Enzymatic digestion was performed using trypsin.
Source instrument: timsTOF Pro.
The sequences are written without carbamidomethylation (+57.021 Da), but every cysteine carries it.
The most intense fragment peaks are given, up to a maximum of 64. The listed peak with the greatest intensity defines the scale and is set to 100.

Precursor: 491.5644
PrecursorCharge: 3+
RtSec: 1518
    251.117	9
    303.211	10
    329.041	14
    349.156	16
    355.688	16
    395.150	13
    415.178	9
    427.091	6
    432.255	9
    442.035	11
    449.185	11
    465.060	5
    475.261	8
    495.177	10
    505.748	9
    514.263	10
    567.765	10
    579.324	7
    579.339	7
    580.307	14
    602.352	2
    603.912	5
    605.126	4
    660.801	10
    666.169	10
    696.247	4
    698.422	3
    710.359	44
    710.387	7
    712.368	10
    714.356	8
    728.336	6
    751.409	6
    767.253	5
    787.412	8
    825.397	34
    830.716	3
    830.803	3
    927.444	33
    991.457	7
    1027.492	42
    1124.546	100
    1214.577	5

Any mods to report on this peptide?
Nope.

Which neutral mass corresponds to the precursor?
Subtract 1.00728 from the m/z and multiply the result by 3: 1471.671 Da.

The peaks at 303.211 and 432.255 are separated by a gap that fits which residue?
The separation is 129.044, consistent with glutamate (E) at residue mass 129.043.

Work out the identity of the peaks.
303.21: y_2; 432.26: y_3; 579.32: y_4; 710.36: y_5; 355.69: y_5^2+; 825.40: y_6; 1027.49: y_8; 1124.55: y_9; 349.16: b_3

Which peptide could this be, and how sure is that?
YANPTTDMFEKR (99%)

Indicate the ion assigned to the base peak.
m/z 1124.546 is identified as y_9, representing the last 9 residues (PTTDMFEKR), charge 1+.

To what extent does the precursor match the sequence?
Taking 491.5661 as the calculated m/z, the error equals -3.5 ppm.

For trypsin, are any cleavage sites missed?
Yes, 1; the enzyme did not cut after K11.

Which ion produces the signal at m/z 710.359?
Assignment for m/z 710.359: y_5, i.e. the last 5 residues (MFEKR), charge 1+.